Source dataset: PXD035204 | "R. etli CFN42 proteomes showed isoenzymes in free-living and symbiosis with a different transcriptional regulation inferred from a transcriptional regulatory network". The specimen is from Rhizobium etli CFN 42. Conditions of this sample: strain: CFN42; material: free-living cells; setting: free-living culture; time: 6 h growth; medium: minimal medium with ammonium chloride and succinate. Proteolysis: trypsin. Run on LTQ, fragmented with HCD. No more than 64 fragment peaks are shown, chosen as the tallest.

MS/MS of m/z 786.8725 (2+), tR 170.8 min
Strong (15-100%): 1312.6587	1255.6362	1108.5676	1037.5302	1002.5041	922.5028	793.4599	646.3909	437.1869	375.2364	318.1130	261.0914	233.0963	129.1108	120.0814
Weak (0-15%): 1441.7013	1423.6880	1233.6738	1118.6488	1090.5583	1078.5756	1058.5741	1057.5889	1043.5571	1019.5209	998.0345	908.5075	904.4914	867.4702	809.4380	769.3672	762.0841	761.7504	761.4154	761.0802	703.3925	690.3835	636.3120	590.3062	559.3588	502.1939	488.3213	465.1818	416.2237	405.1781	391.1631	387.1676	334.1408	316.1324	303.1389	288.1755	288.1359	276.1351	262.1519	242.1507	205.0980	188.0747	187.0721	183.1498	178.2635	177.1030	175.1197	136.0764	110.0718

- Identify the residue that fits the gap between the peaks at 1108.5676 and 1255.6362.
  Gap 147.0686: phenylalanine (F), residue mass 147.0684.

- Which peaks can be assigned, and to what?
  y(1) +R at 175.12 | y(2) +S at 262.15 | y(3) +L at 375.24 | y(4) +I at 488.32 | y(5) +A at 559.36 | y(6) +S at 646.39 | y(7) +F at 793.46 | y(8) +E at 922.50 | y(9) +D at 1037.53 | y(10) +A at 1108.57 | y(11) +F at 1255.64 | y(12) +G at 1312.66 | y(13) +E at 1441.70 | b(2) +ME at 261.09 | b(3) +G at 318.11 | b(4) +F at 465.18 | y(8)-H2O at 904.49 | y(9)-H2O at 1019.52 | y(10)-H2O at 1090.56 | y(13)-H2O at 1423.69 | a(2) at 233.10 | a(4) at 437.19 | int GF-CO at 177.10 | int EG at 187.07 | int GF at 205.10 | int GFA at 276.14 | int EGF-H2O at 316.13 | int EGF at 334.14 | int GFAD at 391.16 | int EGFA at 405.18 | imm(F) at 120.08

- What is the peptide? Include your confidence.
  - MEGFADEFSAILSR: 0.99

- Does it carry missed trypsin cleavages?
  No missed sites.

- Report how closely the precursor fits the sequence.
  Calculation gives m/z 786.8718, hence an error of +0.9 ppm.

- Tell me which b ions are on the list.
  b2, b3 and b4.